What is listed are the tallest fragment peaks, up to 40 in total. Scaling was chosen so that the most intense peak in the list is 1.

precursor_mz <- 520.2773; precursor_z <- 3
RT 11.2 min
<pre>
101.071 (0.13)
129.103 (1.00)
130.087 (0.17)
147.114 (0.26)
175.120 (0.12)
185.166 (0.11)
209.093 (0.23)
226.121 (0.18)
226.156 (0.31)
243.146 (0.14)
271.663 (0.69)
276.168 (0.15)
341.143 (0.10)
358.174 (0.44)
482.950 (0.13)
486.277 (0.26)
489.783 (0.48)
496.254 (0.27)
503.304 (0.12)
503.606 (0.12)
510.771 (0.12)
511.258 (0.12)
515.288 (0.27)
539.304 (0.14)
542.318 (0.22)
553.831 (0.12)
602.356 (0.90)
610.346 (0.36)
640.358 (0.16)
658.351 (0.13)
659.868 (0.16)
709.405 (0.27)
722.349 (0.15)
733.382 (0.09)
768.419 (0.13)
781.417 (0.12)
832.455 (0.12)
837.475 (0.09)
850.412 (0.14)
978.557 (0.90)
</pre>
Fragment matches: 175.12 -> y1 +R, 539.30 -> y4 +QHV, 610.35 -> y5 +A, 837.48 -> y7 +QV, 496.25 -> b4, 722.35 -> b6 +PE, 850.41 -> b7 +Q, 101.07 -> Q immonium
Top hit: KH(ox)VDPEQVAQHVR (prob. 70%) or something else (prob. 30%)

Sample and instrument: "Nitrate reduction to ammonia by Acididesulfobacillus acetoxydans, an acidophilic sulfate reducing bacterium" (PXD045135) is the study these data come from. The material is from Acididesulfobacillus acetoxydans. Sample conditions: strain: DSM 29876; material: cells; medium: anoxic basal medium with glycerol and yeast extract; time: mid-exponential phase; treatment: nitrate as electron acceptor (20 mM nitrate). Proteolytic enzyme: trypsin. Fragmentation was carried out by HCD, with Orbitrap Exploris 480 as the instrument.